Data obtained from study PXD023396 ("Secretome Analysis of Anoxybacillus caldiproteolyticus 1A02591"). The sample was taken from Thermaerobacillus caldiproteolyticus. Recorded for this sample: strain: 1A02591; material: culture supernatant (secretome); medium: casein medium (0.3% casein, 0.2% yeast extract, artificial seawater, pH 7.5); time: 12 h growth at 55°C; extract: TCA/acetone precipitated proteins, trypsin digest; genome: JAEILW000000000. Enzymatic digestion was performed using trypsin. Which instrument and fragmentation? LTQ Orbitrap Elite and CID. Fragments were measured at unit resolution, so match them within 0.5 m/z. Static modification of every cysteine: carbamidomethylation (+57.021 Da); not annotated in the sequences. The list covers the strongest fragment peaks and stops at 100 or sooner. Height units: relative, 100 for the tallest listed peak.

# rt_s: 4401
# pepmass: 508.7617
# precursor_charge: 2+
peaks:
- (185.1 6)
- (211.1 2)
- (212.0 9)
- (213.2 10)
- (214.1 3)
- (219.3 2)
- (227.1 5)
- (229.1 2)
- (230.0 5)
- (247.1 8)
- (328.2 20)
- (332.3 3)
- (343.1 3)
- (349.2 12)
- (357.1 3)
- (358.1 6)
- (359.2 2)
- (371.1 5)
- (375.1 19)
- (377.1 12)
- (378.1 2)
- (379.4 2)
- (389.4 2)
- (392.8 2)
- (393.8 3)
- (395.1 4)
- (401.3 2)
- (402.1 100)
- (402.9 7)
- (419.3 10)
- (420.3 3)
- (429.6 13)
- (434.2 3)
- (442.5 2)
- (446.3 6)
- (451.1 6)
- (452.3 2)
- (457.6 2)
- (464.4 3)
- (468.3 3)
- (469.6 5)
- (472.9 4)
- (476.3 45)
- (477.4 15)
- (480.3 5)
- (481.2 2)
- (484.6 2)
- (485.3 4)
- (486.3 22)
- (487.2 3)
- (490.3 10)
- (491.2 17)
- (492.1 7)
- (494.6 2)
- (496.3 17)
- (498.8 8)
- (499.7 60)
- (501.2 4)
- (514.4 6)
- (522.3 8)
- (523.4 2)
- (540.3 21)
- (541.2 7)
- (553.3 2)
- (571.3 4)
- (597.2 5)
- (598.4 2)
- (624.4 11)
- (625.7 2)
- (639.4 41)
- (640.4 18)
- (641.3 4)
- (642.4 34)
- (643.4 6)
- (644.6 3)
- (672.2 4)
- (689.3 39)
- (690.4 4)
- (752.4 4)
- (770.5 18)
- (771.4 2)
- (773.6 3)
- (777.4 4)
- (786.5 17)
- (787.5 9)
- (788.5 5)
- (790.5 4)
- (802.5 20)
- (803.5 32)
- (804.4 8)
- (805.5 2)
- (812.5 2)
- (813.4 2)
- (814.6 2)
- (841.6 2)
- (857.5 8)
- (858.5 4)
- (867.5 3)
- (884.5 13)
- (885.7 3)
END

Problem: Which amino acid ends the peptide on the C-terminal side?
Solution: Asparagine, i.e. N.

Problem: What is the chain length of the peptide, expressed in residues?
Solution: 9 residues long.

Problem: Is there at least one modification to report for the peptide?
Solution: No modification to report.

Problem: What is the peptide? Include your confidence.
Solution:
#1 ILTWGAQNN (confidence 0.99)

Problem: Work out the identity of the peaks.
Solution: y_2-H2O = 229.1 | y_2 = 247.1 | b_3 = 328.2 | y_3-NH3 = 358.1 | y_3-NH3 isotope = 359.2 | y_3 = 375.1 | y_4 = 446.3 | y_5-NH3 = 486.3 | y_5-NH3 isotope = 487.2 | b_4-H2O = 496.3 | parent-H2O^2+ = 499.7 | b_5 = 571.3 | b_6-H2O = 624.4 | b_6 = 642.4 | b_6 isotope = 643.4 | y_6 = 689.3 | y_6 isotope = 690.4 | b_7-H2O = 752.4 | b_7 = 770.5 | b_7 isotope = 771.4 | b_8-NH3 = 867.5 | b_8 = 884.5 | b_8 isotope = 885.7

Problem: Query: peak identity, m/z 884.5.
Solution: The ion observed at m/z 884.5 is b_8. It represents the first 8 residues (ILTWGAQN), charge 1+.